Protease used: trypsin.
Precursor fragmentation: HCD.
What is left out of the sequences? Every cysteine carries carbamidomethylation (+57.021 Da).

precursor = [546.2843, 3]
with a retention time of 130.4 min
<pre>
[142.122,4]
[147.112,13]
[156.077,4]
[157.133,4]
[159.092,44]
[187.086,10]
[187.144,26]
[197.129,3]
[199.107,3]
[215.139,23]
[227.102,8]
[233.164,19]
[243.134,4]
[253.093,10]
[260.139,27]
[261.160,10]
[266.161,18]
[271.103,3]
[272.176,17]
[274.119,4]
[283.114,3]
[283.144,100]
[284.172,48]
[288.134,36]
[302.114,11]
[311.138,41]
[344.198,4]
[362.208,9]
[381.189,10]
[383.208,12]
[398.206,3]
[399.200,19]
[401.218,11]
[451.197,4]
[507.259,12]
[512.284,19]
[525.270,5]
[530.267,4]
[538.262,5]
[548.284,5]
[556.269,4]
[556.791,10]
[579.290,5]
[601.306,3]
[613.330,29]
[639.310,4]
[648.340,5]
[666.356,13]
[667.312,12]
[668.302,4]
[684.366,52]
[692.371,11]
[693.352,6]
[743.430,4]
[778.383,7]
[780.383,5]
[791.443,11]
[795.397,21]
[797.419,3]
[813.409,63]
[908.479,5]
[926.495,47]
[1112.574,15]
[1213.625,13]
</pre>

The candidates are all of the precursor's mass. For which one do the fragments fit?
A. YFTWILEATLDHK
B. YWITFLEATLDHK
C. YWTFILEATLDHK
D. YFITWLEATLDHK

Option D. How many b and y ions does each candidate match? 9 for A, 8 for B, 9 for C and 13 for D.

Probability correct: 0.99
Peak assignments:
283.144 → a2
813.409 → y7
684.366 → y6
284.172 → y2
926.495 → y8
159.092 → imm(W)
311.138 → b2
288.134 → internal TW
613.330 → y5
260.139 → internal TW-28
187.144 → internal IT-28
215.139 → internal IT
795.397 → y7-18
399.200 → y3
233.164 → internal FI-28
512.284 → y4
266.161 → y2-18
1112.574 → y9
147.112 → y1
666.356 → y6-18
1213.625 → y10
383.208 → internal ITW-18
507.259 → b4-18
401.218 → internal ITW
261.160 → internal FI
253.093 → internal DH
381.189 → y3-18
556.791 → y9^2+
362.208 → internal FIT
908.479 → y8-18
525.270 → b4
548.284 → y9-17^2+
344.198 → internal FIT-18
243.134 → internal LE
197.129 → internal IT-18
398.206 → y7-18^2+